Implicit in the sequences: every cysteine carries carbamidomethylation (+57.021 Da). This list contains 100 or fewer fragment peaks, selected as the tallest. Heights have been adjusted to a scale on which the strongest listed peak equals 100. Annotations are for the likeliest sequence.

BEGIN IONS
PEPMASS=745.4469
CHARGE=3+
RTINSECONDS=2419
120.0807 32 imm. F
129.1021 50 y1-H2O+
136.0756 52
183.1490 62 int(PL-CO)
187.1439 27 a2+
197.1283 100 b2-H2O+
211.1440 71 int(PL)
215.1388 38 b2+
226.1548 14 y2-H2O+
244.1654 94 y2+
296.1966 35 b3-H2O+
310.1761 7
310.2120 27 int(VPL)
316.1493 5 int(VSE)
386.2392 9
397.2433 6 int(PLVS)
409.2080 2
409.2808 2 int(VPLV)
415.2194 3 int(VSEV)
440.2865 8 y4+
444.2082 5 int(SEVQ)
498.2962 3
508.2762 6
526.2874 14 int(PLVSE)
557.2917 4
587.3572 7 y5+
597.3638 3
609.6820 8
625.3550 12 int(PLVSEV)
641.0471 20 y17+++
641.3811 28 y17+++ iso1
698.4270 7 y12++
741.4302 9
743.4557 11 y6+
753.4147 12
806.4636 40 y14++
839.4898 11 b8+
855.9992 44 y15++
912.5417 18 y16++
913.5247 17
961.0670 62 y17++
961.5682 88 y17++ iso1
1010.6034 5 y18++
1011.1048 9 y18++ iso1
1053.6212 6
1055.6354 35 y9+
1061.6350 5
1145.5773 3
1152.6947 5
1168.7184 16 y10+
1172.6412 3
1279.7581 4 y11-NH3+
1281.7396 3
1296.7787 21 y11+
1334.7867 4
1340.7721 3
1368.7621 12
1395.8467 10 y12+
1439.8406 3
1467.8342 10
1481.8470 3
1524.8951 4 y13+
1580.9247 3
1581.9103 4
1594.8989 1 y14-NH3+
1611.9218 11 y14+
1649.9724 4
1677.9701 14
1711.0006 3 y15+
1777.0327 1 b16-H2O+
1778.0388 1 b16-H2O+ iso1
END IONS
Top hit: ITVPLVSEVQIAQLRFPVPK
Assignment confidence: 99%
Formula: C105H176N26O27; Calculated monoisotopic mass: 2233.3198 Da; Mass error: -0.4 ppm; Intensity explained: 83%; Bonds covered: 14 of 19; Source protein: Extended synaptotagmin-2 (ESYT2, A0FGR8); Residues: 365-384

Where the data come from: The sample comes from Homo sapiens. The protein sample was treated with trypsin for digestion. The experiment used HCD for fragmentation.